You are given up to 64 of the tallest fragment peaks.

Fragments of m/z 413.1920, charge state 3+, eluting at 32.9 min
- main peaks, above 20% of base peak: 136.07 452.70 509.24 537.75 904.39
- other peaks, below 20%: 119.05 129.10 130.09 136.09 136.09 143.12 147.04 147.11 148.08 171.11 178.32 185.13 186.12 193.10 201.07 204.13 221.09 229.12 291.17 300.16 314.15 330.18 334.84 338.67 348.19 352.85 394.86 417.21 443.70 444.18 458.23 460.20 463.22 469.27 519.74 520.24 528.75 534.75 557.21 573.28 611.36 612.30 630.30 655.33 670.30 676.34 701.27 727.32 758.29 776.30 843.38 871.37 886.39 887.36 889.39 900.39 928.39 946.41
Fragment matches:
* 147.11 = y1
* 204.13 = y2
* 291.17 = y3
* 348.19 = y4
* 463.22 = y5
* 676.34 = y7
* 338.67 = y7 2+
* 904.39 = y8
* 452.70 = y8 2+
* 509.24 = y9 2+
* 537.75 = y10 2+
* 221.09 = b2
* 129.10 = y1-H2O
* 130.09 = y1-NH3
* 186.12 = y2-H2O
* 330.18 = y4-H2O
* 886.39 = y8-H2O
* 887.36 = y8-NH3
* 443.70 = y8-H2O 2+
* 444.18 = y8-NH3 2+
* 528.75 = y10-H2O 2+
* 193.10 = a2
* 143.12 = internal GL-CO
* 171.11 = internal GL
* 557.21 = internal C[Nethylmaleimide]GRN[Deamidated]
* 136.07 = imm Y
Call: YGLC[Nethylmaleimide]GRN[Deamidated]GSGK, probability 99%
Modifications: N-ethylmaleimide on C4 and deamidation on N7 | Theoretical neutral mass: 1236.5557 Da | Precursor error: -1.3 ppm | Backbone bonds with an ion: 9 of 10 | Precursor neutral mass: 1236.554 Da | Stretches of unproven order: G5-R6

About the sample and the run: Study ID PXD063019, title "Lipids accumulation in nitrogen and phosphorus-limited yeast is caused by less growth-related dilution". Species in the dataset: Yarrowia lipolytica and Rhodotorula toruloides. Sample details: strain: IFO0880; material: cells; method: label-free data-dependent acquisition, Orbitrap Fusion Lumos. The sample was digested using trypsin. Fragmentation | HCD.